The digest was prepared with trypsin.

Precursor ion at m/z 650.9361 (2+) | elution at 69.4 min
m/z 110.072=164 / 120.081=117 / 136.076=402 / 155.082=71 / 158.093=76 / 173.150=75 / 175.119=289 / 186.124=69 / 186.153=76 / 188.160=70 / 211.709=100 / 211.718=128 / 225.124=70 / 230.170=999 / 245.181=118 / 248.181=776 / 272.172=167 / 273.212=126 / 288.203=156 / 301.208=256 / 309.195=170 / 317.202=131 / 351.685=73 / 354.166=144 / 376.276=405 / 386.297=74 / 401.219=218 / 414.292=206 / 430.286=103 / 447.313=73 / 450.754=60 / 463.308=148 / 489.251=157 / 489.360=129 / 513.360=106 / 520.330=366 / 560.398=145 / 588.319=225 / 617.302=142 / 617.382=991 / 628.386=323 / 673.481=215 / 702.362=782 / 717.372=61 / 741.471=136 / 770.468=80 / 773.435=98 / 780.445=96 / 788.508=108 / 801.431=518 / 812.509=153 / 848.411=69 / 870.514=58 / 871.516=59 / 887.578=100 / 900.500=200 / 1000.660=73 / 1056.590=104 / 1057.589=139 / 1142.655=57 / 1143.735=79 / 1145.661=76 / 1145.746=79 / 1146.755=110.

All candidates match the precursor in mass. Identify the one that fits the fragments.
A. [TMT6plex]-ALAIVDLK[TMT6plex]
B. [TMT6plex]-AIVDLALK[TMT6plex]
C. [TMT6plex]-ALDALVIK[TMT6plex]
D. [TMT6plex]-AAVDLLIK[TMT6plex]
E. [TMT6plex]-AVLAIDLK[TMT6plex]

[TMT6plex]-AIVDLALK[TMT6plex], candidate B. Matched b and y ion counts: 7 for A, 13 for B, 7 for C, 5 for D and 7 for E.

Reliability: 0.99
Peak annotations: 230.170: cleaved tag | 273.212: a1 | 301.208: b1 | 376.276: y1 | 386.297: a2 | 414.292: b2 | 489.360: y2 | 513.360: b3 | 560.398: y3 | 628.386: b4 | 673.481: y4 | 741.471: b5 | 788.508: y5 | 812.509: b6 | 887.578: y6 | 1000.660: y7
Probable second peptide in the scan: [TMT6plex]-DSGVNVVVGLYPGSK[TMT6plex]/3 at m/z 650.38, with 463.308: y2 | 489.251: b3 | 520.330: y3 | 588.319: b4 | 617.382: y4 | 702.362: b5 | 780.445: y5 | 801.431: b6 | 900.500: b7 | 1056.590: b9